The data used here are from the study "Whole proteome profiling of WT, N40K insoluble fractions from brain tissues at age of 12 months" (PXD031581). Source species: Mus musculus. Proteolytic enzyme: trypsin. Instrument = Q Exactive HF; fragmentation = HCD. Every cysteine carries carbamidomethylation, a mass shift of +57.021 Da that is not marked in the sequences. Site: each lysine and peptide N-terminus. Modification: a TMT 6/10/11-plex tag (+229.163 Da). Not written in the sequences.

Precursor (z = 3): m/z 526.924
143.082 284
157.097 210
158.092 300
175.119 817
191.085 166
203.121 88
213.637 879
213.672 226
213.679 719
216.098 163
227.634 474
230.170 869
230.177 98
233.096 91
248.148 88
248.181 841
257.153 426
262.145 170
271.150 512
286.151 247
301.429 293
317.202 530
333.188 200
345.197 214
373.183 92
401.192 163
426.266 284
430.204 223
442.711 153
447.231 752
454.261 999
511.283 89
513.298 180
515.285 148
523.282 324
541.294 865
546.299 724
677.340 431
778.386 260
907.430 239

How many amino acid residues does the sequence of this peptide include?
Length: 12 residues.

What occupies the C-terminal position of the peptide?
Arginine, symbol R.

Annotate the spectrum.
y1 +R 175.119
y4 +GSQ 447.231
y5 +V 546.299
y6 +M 677.340
y7 +T 778.386
y8 +E 907.430
b1 +S 317.202
b2 +H 454.261
b2^2+ 227.634
b3 +S 541.294
b3^2+ 271.150
b5^2+ +ME 401.192
y1-NH3 158.092
y2-NH3 286.151
y3-NH3 373.183
y4-NH3 430.204
b3-H2O 523.282
b3-H2O^2+ 262.145
b6-H2O^2+ 442.711
a2 426.266
a3 513.298
int(VG) 157.097
int(SQ) 216.098
int(TM) 233.096
intact tag 230.170

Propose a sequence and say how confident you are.
- SHSMETMVGSQR (prob. 99%)

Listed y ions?
y1, y4, y5, y6, y7 and y8.

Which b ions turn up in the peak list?
b1, b2, b3 and b5.